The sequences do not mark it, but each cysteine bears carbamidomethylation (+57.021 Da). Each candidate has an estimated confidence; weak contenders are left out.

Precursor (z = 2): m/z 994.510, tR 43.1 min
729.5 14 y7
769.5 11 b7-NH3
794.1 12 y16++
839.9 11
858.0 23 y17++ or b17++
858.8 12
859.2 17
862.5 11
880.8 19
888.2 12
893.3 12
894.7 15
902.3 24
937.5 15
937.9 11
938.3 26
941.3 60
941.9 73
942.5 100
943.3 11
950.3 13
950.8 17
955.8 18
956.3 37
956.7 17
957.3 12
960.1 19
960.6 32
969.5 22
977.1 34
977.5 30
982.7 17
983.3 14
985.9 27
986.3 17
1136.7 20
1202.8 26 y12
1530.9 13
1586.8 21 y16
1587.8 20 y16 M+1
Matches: {"CIKGPDDSEGTVVTGVVVR": "90%"}
Bond coverage: 3 of 18
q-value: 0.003
Order taken from the database: C1-K3, G4-D7, S8-V12, V13-R19

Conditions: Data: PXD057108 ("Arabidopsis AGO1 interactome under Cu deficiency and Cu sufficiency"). The material is from Arabidopsis thaliana. Recorded for this sample: strain: Col-0; material: seedlings; time: 12 days growth; extract: Strep-Tactin affinity purification of TST-AGO1 complexes. Proteolysis was carried out with trypsin. Acquisition details: instrument Orbitrap Fusion, fragmentation CID. The fragment scans are low resolution (about ±0.5 m/z).